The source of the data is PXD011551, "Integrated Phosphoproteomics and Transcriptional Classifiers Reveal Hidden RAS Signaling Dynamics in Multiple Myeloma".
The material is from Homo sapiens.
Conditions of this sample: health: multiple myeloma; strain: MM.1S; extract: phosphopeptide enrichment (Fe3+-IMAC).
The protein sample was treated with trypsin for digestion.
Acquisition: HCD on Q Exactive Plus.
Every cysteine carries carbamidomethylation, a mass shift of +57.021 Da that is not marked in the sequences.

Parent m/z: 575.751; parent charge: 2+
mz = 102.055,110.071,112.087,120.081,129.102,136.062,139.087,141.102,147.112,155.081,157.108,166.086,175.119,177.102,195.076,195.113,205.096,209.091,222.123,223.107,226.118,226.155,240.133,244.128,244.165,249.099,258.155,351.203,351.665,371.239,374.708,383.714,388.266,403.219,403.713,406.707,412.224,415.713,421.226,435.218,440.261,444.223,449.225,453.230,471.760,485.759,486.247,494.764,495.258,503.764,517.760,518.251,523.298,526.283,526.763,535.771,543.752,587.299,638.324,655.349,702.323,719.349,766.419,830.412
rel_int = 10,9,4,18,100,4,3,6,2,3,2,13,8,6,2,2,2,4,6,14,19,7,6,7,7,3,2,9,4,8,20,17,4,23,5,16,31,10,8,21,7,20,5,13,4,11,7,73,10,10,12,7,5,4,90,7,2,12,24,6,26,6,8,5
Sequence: RTLS(+79.97)M(+15.99)DKGF
How sure: 0.99
Chemical formula: C45H76N13O18PS; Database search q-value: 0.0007; Stretches of unproven order: R1-T2, S4-D6
Labelled peaks:
112.087  R-17 immonium
120.081  F immonium
166.086  y1
205.096  y2-18
223.107  y2
258.155  b2
351.203  y3
351.665  b6-98^2
371.239  b3
415.713  b7-98^2
440.261  b4-98
444.223  b8-98^2
526.763  parent-98^2
543.752  parent-64^2
587.299  b5-98
702.323  b6-98
830.412  b7-98